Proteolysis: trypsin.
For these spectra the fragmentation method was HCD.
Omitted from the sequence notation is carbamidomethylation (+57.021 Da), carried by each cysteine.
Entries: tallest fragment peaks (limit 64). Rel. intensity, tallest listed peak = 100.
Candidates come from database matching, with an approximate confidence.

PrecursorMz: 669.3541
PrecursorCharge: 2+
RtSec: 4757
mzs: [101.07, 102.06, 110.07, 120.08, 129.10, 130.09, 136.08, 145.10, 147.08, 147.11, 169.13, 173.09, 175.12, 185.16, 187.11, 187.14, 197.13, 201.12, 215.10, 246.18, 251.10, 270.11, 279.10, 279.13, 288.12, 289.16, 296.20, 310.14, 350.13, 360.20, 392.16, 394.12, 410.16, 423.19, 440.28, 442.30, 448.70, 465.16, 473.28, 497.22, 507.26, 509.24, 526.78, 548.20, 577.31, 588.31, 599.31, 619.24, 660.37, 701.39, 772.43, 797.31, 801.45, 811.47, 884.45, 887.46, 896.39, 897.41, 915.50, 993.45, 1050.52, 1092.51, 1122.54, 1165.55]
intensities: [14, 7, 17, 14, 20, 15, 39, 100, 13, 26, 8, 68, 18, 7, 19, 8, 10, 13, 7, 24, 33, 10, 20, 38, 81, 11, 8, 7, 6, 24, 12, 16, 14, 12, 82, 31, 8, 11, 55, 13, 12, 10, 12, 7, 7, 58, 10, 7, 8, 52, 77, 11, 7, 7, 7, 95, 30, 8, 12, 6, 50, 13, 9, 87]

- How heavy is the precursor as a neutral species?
  1336.694 Da; that is (m/z − 1.00728) times 2.

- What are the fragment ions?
  147.11 y1; 246.18 y2; 442.30 y4; 801.45 y7; 915.50 y8; 526.78 y9^2; 577.31 y10^2; 896.39 b8; 448.70 b8^2; 993.45 b9; 497.22 b9^2; 1092.51 b10; 129.10 y1-H2O; 130.09 y1-NH3; 102.06 imm. E; 110.07 imm. H

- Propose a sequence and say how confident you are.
  PSTHNMEVPVVK
Certainty: good, 90%

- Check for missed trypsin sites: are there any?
  Zero missed sites.